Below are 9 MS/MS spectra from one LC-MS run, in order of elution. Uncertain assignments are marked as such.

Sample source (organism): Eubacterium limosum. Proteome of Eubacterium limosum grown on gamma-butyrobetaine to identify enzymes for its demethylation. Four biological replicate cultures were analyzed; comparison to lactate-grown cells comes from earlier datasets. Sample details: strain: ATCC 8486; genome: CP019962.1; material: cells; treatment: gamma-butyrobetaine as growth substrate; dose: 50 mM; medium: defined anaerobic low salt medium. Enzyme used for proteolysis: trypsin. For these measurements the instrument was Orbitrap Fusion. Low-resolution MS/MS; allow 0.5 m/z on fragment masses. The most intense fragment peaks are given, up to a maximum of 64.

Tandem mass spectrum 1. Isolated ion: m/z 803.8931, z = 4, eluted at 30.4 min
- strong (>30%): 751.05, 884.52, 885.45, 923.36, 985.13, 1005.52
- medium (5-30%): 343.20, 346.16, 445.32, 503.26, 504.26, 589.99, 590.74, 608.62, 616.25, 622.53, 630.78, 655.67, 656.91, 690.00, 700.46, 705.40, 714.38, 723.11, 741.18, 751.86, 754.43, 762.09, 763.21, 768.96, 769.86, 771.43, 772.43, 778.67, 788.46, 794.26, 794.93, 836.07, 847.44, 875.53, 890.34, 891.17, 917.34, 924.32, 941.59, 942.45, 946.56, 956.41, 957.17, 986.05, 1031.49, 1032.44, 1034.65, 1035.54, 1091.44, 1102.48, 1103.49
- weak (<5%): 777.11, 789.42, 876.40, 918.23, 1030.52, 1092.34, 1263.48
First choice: TPFVVEDDKIVSNPEYGATMINTEKEER at M+1, 98%
Calculated monoisotopic mass: 3210.5391 Da
Intensity explained: 56%
Neutral mass: 3211.543 Da (M+1 peak)
Peak identities:
ion	m/z
b3	346.16
b4	445.32
y15(3+)	589.99
y12(2+) or y18(3+)	690.00
b13(2+)	723.11
b14(2+) or y13(2+)	771.43
b7	788.46
b7 13C	789.42
y14(2+) or b15(2+)	836.07
y22(3+)	847.44
y15(2+)	884.52
y23(3+)	890.34
b16(2+) or y24-H2O(3+)	917.34
y24(3+)	923.36
y16(2+)	941.59
y25(3+)	956.41
y17(2+)	985.13
y26(3+)	1005.52
b9	1031.49
b9 13C	1032.44
y18(2+)	1034.65
y19(2+)	1091.44

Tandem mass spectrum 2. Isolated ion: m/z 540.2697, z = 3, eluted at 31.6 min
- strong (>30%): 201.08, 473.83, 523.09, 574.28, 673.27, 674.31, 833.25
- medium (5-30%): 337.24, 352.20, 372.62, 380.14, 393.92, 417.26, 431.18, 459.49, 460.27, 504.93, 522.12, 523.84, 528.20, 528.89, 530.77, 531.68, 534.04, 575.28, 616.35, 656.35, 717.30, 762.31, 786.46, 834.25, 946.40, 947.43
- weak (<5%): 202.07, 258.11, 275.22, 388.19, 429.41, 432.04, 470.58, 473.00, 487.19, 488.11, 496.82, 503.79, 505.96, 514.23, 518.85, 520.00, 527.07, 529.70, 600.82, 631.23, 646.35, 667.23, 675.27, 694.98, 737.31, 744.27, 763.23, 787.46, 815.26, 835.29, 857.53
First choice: NAGSTDSQ(+0.98)AIVDALQK, 65%; or N(+0.98)AGSTDSQAIVDALQK, 25%
Same sequence; the site is what is uncertain.
Neutral mass: 1617.787 Da
Peak identities for the first candidate:
ion	m/z
y2-NH3	258.11
y2	275.22
y6(2+)	337.24
y3	388.19
y7(2+)	393.92
b9(2+)	417.26
y8(2+)	429.41
b5	431.18
b5 13C	432.04
b10(2+)	473.83
b11(2+)	523.09
b6-H2O	528.20
y5	574.28
y5 13C	575.28
b13(2+)	616.35
y6-NH3	656.35
y6 or b14(2+)	673.27
y14(2+)	717.30
b8	762.31
b8 13C	763.23
y7	786.46
y7 13C	787.46
b9-H2O	815.26
b9	833.25
b9 13C	834.25
y8	857.53
b10	946.40

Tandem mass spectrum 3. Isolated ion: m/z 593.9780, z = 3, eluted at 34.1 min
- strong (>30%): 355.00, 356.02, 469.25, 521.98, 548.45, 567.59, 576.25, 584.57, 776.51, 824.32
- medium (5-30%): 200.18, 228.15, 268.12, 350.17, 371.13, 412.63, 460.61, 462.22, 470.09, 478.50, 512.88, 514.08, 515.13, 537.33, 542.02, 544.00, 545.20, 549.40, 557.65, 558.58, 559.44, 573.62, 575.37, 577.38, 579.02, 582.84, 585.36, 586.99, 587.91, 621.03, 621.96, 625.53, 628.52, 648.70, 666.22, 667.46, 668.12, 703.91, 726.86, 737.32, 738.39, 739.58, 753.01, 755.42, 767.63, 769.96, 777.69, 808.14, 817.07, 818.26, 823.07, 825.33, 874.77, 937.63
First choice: NIVSVEITVSAEDFQK at M+1, 99%
Calculated monoisotopic mass: 1777.9098 Da
Intensity explained: 41%
Neutral mass: 1778.912 Da (M+1 peak)
Peak identities:
ion	m/z
a2	200.18
b2	228.15
y8(2+)	462.22
b9-H2O(2+)	469.25
b9(2+)	478.50
y9(2+) or b10-H2O(2+)	512.88
b10(2+)	521.98
y4	537.33
b11-H2O(2+)	548.45
y5	666.22
y13(2+)	726.86
y6	737.32
y6 13C	738.39
b14(2+)	753.01
b7	755.42
y14(2+)	776.51
b15(2+)	817.07
y7	824.32
y7 13C	825.33

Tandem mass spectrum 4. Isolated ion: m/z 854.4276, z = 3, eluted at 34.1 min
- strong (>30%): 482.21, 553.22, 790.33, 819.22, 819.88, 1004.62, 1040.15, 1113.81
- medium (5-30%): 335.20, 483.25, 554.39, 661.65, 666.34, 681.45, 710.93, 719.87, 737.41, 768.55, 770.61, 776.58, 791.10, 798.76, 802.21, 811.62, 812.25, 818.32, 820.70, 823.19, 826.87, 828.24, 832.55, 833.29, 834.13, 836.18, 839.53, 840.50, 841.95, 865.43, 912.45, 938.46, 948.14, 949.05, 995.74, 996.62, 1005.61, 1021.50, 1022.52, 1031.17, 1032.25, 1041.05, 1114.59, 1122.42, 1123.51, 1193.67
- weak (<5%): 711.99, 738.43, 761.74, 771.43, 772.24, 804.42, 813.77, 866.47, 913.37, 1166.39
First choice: NDPFLEHTGVQTVTGVQALAFC(+57.02)R at M+1, 99%
Calculated monoisotopic mass: 2559.2540 Da
Intensity explained: 59%
Neutral mass: 2560.261 Da (M+1 peak)
Peak identities:
ion	m/z
y2	335.20
y3	482.21
y3 13C	483.25
y4	553.22
y4 13C	554.39
y5	666.34
b13-H2O(2+)	710.93
b13(2+)	719.87
y6	737.41
y6 13C	738.43
b14(2+)	770.61
b15-H2O(2+) or b15-NH3(2+)	790.33
y15(2+)	804.42
b16-H2O(2+)	839.53
y7	865.43
y7 13C	866.47
b17(2+)	912.45
b18(2+)	948.14
b19-H2O(2+)	995.74
b19(2+)	1004.62
y9	1021.50
y9 13C	1022.52
b20-H2O(2+)	1031.17
b20(2+)	1040.15
b21(2+)	1113.81
y10	1122.42
y10 13C	1123.51
b22(2+)	1193.67

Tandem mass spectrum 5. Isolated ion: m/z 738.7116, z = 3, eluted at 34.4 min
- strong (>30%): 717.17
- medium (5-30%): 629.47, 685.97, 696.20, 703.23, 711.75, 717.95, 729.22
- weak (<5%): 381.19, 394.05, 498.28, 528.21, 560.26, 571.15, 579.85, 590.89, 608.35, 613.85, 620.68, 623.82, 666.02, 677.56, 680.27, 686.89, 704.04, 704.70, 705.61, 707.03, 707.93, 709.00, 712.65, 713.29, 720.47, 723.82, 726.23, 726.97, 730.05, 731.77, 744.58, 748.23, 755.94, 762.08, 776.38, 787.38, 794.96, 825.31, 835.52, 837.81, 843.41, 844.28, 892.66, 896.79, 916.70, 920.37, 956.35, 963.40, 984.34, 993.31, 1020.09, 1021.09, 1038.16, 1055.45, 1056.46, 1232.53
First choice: IDAEVDTVIVNGAEC(+57.02)EPLLR at M+1, 90%
Calculated monoisotopic mass: 2212.1045 Da
Intensity explained: 13%
Neutral mass: 2213.113 Da (M+1 peak)
Peak identities:
ion	m/z
y4	498.28
y10(2+)	579.85
b12(2+)	613.85
y11(2+)	629.47
y12(2+)	685.97
b18(2+)	963.40
y18(2+)	993.31
b19(2+)	1020.09
b10	1055.45
b10 13C	1056.46

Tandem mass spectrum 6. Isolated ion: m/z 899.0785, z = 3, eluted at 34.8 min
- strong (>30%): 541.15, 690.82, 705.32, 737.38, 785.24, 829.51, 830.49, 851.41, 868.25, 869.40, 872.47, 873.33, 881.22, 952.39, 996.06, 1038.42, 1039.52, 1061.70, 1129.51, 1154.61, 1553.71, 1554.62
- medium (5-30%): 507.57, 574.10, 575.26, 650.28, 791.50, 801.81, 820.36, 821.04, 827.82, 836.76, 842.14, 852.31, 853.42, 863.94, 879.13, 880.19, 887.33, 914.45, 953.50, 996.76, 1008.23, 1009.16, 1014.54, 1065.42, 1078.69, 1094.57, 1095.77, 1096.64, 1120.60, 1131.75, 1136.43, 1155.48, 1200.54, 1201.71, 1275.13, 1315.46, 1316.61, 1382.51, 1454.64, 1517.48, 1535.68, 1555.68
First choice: FSAEAAQYAVDNLDADYNYN(+0.98)ALQK, 75%; or FSAEAAQYAVDNLDADYN(+0.98)YNALQK, 10%; or FSAEAAQYAVDNLDADYNYNALQ(+0.98)K, 10%
Same sequence; the site is what is uncertain.
Neutral mass: 2694.214 Da
Peak identities for the first candidate:
ion	m/z
b13(2+)	690.82
b7	705.32
y6	737.38
y14-H2O(2+)	820.36
y14(2+)	829.51
y7	851.41
y7 13C	852.31
b8	868.25
b8 13C	869.40
y15(2+)	879.13
y16(2+)	914.45
y17(2+)	996.06
y8	1014.54
b10	1038.42
b10 13C	1039.52
b19(2+)	1061.70
y19(2+)	1095.77
y9	1129.51
b11-NH3	1136.43
b21(2+)	1154.61
y10	1200.54
y11	1315.46
y11 13C	1316.61

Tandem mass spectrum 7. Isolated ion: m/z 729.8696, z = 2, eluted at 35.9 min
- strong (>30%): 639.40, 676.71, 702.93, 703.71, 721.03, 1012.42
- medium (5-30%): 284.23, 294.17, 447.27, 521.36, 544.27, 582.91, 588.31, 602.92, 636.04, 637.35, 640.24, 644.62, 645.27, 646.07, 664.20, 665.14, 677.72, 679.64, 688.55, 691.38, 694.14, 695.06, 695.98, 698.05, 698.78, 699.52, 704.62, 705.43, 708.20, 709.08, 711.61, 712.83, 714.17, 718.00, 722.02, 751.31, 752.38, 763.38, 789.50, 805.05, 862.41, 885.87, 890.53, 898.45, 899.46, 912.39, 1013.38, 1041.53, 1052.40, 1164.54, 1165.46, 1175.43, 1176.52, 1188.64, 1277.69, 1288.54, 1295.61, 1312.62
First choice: GILYNFNN(+0.98)DLFK, 80%; or GILYNFN(+0.98)NDLFK, 15%
Same sequence; the site is what is uncertain.
Neutral mass: 1457.725 Da
Peak identities for the first candidate:
ion	m/z
b3	284.23
y2	294.17
b4	447.27
b5-NH3	544.27
y9(2+)	588.31
y5	637.35
y10(2+)	644.62
b6-NH3	691.38
b6	708.20
p-H2O(2+)	721.03
y6	751.31
y6 13C	752.38
y7	898.45
y7 13C	899.46
y8	1012.42
y8 13C	1013.38
b9	1052.40
b10	1165.46
y9	1175.43
y9 13C	1176.52
y10	1288.54
b11-NH3	1295.61
b11	1312.62

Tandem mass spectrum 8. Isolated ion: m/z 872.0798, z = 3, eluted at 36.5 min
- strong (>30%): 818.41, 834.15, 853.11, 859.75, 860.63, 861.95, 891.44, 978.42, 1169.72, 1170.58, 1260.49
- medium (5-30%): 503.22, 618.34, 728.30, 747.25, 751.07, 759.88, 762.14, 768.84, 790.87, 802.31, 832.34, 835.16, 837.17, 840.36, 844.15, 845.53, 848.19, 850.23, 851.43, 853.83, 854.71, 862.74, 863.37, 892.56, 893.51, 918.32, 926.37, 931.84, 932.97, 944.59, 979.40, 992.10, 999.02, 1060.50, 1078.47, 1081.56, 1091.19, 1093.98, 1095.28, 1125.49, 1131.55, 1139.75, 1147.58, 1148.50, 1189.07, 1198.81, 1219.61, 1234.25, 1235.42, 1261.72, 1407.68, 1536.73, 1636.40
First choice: AFVDDDVNGTLLFEVSGSEDNIEK at M+1, 99%
Calculated monoisotopic mass: 2612.2130 Da
Intensity explained: 55%
Neutral mass: 2613.218 Da (M+1 peak)
Peak identities:
ion	m/z
y4	503.22
y5	618.34
y6	747.25
b14-H2O(2+)	759.88
b7	762.14
b14(2+)	768.84
y14(2+)	790.87
b15(2+)	818.41
y7	834.15
y7 13C	835.16
b16-H2O(2+)	853.11
b16(2+)	861.95
y8	891.44
y8 13C	892.56
y17(2+)	926.37
y9	978.42
y9 13C	979.40
y10-NH3	1060.50
y20(2+)	1091.19
b11	1147.58
y21(2+)	1148.50
b22(2+)	1169.72
b23(2+)	1234.25
b12	1260.49
b13	1407.68
b14	1536.73

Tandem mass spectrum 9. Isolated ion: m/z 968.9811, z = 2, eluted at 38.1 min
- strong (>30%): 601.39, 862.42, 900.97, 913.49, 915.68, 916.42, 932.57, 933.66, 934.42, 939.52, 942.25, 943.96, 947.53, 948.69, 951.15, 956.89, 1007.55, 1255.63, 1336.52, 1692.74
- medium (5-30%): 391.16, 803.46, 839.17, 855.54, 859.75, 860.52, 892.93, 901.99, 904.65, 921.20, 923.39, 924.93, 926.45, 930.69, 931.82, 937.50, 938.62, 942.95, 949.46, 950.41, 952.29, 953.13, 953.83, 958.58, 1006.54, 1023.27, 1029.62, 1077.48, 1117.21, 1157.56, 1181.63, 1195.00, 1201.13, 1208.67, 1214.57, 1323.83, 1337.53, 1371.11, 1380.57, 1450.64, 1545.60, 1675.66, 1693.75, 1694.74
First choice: ISVWEDEAGSTWLAFPK at M+1, 85%; or anything else, 15%
Calculated monoisotopic mass: 1934.9414 Da
Intensity explained: 12%
Neutral mass: 1935.948 Da (M+1 peak)
Peak identities:
ion	m/z
y3	391.16
y7	862.42
y9	1006.54
y10	1077.48
b11-H2O	1157.56
y13	1450.64
b14	1545.60
b15	1692.74
b15 13C	1693.75